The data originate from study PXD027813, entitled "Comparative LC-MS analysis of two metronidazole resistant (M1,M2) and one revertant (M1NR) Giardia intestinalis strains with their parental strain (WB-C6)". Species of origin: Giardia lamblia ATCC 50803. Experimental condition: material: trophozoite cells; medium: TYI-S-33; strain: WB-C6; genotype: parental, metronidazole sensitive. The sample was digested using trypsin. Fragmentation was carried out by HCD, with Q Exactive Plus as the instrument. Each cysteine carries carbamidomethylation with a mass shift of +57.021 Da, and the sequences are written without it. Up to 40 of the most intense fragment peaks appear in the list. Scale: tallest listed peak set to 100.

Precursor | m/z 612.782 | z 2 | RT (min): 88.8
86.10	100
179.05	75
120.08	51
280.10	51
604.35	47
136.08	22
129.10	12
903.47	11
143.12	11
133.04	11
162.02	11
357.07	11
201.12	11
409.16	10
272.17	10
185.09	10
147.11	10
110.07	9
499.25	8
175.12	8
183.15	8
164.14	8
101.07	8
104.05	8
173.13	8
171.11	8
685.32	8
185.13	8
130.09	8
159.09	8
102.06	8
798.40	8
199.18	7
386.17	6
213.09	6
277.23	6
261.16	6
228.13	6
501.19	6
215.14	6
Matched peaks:
179.05: y1 +C
280.10: y2 +T
213.09: b2 +DP
501.19: b5 +SSN
685.32: b7 +IA
798.40: b8 +L
409.16: y3-18
185.09: a2
185.13: int IA
228.13: int NI
261.16: int LF
386.17: int PSSN
499.25: int PSSNI
86.10: immonium L/I
120.08: immonium F
133.04: immonium C(cam)
Potential peptides:
- DPSSNIALFTC (99%)
Chemical formula: C52H81N13O19S
Share of listed intensity explained: 58%
Backbone bonds with an ion: 6 of 10
Protein's organism: Giardia intestinalis
Measured neutral mass: 1223.549 Da
Termini: one end was not made by the enzyme